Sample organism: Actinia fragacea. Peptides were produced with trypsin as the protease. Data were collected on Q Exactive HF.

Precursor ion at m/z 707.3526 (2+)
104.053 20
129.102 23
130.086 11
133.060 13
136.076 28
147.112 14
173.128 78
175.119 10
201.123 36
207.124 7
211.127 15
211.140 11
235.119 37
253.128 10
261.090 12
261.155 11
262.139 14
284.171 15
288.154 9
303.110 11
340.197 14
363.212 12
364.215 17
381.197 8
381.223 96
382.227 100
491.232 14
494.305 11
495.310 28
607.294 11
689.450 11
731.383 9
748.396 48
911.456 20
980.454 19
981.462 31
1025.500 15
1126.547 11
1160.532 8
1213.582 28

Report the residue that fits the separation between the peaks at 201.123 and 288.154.
Gap of 87.031 observed, consistent with residue mass 87.032 for serine (S).

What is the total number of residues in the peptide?
Its length is 12 residues.

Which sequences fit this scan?
SLSTNYPNKFDK
Certainty: 99%

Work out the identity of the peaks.
129.10 (y1-H2O), 130.09 (y1-NH3), 136.08 (immonium Y), 147.11 (y1), 173.13 (a2), 201.12 (b2), 262.14 (y2), 288.15 (b3), 340.20 (int(PNK)), 607.29 (y10++), 748.40 (y6), 911.46 (y7), 1025.50 (y8), 1126.55 (y9), 1213.58 (y10)

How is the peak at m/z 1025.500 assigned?
That's y8 at m/z 1025.500, in other words the last 8 residues (NYPNKFDK), charge 1+.

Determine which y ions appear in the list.
y1, y2, y6, y7, y8, y9 and y10.